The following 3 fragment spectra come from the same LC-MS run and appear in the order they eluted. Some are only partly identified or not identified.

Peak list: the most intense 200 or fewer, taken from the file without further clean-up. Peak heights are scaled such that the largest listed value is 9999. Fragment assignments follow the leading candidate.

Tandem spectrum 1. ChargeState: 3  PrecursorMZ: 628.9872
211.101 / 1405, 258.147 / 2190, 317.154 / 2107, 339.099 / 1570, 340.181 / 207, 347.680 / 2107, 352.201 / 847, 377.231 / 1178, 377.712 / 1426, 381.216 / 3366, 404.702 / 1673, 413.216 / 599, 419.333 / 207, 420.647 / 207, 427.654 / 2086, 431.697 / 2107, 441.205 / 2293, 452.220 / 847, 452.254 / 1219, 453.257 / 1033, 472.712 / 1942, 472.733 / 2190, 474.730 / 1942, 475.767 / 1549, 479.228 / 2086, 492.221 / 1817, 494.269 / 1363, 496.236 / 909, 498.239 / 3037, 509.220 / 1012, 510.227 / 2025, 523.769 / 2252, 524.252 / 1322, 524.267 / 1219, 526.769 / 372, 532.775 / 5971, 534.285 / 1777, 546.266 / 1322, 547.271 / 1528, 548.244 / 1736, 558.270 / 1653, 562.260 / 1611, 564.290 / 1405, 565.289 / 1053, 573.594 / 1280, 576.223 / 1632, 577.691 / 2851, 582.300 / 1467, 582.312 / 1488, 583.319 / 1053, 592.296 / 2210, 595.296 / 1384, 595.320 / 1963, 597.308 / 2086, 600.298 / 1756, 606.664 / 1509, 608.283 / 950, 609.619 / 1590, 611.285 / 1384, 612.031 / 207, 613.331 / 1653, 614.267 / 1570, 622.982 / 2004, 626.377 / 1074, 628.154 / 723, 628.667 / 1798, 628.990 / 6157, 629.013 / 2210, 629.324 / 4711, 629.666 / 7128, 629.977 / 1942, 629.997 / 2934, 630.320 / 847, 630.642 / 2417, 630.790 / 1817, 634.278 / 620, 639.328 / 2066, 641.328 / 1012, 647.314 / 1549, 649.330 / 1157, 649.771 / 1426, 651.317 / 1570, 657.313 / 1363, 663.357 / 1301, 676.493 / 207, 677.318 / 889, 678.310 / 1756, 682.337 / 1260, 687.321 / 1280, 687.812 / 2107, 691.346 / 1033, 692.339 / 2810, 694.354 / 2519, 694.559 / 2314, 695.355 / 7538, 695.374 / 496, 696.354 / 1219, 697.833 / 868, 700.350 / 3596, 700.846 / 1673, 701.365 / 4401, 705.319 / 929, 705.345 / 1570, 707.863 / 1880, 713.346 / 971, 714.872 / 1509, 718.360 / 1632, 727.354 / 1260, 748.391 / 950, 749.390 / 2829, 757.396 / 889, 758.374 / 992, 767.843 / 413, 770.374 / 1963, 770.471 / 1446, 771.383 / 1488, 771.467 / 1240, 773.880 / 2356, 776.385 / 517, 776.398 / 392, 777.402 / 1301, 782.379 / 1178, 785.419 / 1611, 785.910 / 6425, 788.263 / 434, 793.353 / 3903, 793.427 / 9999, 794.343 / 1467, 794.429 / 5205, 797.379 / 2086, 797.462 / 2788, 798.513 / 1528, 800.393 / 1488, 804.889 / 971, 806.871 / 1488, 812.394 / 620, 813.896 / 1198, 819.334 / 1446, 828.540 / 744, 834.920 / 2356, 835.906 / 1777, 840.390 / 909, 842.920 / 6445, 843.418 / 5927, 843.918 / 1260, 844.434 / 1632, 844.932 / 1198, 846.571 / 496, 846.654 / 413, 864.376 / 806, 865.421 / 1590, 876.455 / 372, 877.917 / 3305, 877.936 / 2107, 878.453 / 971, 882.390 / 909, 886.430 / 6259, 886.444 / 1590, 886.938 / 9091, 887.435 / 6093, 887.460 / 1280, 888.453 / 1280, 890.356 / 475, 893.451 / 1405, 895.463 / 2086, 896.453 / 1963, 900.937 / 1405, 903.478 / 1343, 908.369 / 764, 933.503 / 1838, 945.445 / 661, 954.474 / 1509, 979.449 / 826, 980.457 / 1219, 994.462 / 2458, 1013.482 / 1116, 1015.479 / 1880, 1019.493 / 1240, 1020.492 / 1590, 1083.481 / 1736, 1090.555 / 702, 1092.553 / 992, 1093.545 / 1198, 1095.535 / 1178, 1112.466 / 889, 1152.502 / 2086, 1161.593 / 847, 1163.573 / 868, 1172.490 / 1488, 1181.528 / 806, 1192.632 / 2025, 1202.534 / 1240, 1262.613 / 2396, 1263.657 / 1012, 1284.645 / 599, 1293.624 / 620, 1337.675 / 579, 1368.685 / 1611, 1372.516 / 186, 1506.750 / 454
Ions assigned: none made
Interpretation: not identified

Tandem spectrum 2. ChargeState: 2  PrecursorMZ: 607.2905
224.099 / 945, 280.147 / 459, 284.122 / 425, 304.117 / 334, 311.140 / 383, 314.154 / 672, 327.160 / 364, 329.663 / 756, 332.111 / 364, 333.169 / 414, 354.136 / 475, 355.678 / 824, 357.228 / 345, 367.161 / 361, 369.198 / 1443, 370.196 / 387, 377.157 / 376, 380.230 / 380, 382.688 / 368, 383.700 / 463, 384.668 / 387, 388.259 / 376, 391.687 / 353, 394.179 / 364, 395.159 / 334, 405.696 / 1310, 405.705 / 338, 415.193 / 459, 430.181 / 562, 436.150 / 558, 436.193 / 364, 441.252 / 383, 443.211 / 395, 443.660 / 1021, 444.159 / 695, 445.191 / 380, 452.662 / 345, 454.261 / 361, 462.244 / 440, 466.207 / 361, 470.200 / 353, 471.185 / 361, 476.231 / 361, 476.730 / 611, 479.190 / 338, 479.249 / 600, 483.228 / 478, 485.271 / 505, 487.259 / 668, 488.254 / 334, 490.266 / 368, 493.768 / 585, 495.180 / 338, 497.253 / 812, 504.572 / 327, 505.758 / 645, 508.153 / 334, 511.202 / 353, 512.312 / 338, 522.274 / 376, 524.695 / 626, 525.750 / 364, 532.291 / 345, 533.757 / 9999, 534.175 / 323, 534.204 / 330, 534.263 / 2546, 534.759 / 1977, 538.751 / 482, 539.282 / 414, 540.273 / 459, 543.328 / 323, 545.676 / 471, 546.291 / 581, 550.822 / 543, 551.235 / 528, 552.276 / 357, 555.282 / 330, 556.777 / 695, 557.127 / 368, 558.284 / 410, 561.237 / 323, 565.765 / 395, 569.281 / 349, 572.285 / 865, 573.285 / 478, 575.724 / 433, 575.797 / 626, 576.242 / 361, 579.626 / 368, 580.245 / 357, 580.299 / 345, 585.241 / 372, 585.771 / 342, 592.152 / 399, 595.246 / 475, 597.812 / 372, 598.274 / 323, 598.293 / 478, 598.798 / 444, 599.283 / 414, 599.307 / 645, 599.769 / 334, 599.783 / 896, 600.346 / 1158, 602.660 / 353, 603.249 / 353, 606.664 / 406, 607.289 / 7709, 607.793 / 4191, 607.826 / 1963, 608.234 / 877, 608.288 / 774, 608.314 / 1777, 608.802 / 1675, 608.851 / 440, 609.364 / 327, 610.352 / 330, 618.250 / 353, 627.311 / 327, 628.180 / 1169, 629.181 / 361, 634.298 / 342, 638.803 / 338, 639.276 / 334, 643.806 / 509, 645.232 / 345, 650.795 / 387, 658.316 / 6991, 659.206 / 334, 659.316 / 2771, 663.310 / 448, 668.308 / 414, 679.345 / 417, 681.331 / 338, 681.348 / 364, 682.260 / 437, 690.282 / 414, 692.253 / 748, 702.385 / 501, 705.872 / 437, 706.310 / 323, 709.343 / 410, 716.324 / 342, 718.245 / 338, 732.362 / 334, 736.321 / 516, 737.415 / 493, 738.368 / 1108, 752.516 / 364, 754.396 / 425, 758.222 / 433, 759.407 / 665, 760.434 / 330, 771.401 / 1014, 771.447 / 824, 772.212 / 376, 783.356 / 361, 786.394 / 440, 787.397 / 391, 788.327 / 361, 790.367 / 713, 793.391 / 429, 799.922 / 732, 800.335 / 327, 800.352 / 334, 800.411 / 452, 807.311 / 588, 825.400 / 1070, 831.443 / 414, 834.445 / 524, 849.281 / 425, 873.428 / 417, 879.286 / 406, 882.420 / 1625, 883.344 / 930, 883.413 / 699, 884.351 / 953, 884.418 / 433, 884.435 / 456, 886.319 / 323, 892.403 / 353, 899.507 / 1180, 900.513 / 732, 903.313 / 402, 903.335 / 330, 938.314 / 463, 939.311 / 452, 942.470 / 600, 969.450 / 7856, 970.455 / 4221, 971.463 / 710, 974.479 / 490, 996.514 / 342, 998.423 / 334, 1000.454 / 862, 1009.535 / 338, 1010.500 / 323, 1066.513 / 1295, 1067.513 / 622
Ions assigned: 314.154 b(3)-H2O, 395.159 int SGSY, 476.231 y(9)-H2O^2, 533.757 y(10)^2, 534.263 y(10)^2 iso1, 558.284 y(5)-NH3, 598.293 precursor-H2O^2, 598.798 precursor-H2O^2 iso1, 607.289 precursor^2, 607.793 precursor^2 iso1, 639.276 b(6), 738.368 y(6), 825.400 y(7), 882.420 y(8), 883.344 b(8), 884.351 b(8) iso1, 969.450 y(9), 970.455 y(9) iso1, 971.463 y(9) iso2, 1066.513 y(10), 1067.513 y(10) iso1
Interpretation: FPSGSYEDALK (90%)
Elemental formula: C55H80N12O19
Cleavages seen: 7 of 10

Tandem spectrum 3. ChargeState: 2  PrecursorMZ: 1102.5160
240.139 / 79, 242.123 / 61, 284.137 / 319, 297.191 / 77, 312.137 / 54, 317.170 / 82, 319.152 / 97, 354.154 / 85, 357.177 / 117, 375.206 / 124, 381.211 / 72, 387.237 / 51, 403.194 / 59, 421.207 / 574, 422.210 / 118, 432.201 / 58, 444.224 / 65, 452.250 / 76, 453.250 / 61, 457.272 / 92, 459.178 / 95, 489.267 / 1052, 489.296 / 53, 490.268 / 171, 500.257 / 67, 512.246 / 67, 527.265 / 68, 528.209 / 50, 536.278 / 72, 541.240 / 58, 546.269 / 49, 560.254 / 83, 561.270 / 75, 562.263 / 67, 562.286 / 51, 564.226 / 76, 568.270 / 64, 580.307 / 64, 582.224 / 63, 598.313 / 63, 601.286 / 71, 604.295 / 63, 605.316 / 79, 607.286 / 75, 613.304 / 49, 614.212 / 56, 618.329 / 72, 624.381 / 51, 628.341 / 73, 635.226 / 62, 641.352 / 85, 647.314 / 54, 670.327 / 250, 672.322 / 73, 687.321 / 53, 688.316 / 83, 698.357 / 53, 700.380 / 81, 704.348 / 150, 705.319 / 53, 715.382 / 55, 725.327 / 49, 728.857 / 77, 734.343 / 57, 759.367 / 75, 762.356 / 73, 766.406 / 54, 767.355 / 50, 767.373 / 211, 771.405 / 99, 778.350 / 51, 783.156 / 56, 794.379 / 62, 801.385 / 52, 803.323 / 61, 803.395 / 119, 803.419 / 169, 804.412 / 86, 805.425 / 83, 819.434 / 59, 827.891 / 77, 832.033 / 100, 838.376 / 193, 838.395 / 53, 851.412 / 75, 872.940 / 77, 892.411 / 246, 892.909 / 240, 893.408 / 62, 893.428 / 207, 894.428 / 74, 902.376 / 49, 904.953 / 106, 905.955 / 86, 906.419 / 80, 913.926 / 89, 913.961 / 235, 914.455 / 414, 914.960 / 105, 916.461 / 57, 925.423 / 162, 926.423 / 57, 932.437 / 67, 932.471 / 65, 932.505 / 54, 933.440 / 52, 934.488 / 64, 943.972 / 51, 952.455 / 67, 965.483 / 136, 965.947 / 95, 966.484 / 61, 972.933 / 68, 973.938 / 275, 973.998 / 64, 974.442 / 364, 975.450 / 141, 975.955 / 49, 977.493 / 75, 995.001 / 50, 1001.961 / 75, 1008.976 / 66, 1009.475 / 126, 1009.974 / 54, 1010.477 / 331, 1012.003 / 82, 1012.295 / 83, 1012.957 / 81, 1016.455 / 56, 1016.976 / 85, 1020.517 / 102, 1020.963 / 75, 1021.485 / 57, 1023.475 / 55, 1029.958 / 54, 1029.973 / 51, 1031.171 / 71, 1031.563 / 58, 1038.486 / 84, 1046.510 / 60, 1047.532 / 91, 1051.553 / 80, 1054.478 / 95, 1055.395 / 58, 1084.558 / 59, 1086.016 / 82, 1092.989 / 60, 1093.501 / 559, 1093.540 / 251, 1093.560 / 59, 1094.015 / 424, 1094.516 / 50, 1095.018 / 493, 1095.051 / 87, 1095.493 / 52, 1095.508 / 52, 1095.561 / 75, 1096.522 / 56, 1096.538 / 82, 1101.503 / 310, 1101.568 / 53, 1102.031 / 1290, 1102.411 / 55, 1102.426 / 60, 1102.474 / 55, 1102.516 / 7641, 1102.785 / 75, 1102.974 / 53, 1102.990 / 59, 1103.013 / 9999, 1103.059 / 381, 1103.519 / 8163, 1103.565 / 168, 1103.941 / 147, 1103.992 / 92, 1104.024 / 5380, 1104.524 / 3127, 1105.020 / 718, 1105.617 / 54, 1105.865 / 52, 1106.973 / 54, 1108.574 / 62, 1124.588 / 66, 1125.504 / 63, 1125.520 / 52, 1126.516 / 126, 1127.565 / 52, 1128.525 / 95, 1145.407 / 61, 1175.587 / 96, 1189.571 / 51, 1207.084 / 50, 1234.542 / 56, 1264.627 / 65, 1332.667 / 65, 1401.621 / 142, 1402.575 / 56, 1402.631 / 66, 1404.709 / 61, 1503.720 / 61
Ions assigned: none made
Interpretation: unassigned

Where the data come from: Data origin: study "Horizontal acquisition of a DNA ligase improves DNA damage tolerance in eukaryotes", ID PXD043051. Sample origin: Adineta vaga. Sample conditions: material: whole animal soluble protein extract. Protease used: trypsin. Instrument for these spectra: timsTOF Pro.